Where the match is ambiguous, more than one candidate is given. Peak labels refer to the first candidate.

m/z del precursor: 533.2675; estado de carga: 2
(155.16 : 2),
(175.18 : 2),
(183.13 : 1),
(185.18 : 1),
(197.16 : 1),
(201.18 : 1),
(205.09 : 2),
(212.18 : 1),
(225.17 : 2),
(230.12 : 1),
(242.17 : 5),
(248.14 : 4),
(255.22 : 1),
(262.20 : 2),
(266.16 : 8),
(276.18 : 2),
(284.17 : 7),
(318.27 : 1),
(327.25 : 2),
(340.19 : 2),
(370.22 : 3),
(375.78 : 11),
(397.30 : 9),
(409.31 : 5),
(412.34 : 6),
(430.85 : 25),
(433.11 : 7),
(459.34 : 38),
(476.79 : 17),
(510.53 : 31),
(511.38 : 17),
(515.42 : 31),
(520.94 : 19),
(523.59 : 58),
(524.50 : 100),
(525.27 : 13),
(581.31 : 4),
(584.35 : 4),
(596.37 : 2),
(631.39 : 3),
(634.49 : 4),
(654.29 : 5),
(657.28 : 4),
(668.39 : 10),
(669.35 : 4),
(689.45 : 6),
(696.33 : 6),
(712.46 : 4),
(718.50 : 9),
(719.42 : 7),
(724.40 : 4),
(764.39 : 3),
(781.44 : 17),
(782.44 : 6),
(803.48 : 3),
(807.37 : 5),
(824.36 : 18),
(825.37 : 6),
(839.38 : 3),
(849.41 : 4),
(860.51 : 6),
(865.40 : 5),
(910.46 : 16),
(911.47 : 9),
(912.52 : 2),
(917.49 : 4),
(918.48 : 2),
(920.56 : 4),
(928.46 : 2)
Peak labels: 175.18 (y1), 409.31 (y3), 581.31 (y5), 696.33 (y6), 824.36 (y7), 476.79 (y8++), 242.17 (b2), 370.22 (b3), 657.28 (b6), 807.37 (y7-NH3), 225.17 (b2-NH3), 524.50 (prec-H2O++), 825.37 (y7 isotope)
Likeliest peptide: LKQDGDSFR
Confidence: 80%
Lower-ranked matches: none found

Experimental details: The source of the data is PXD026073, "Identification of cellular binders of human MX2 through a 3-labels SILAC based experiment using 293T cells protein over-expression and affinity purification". Derived from Homo sapiens. The study searches for cellular proteins that bind the interferon-induced antiviral protein MX2 in human 293T cells. Tagged MX2, MX1, the MX2 R11-13A mutant, GFP or GFP fused to the MX2 amino-terminal domain, or empty vector were over-expressed in cells labelled by 3-plex SILAC, affinity purified, pooled and compared by binding protein ratios. The digesting enzyme was trypsin. Analysis was carried out on LTQ Orbitrap Velos. MS2 resolution: low (0.5 m/z tolerance).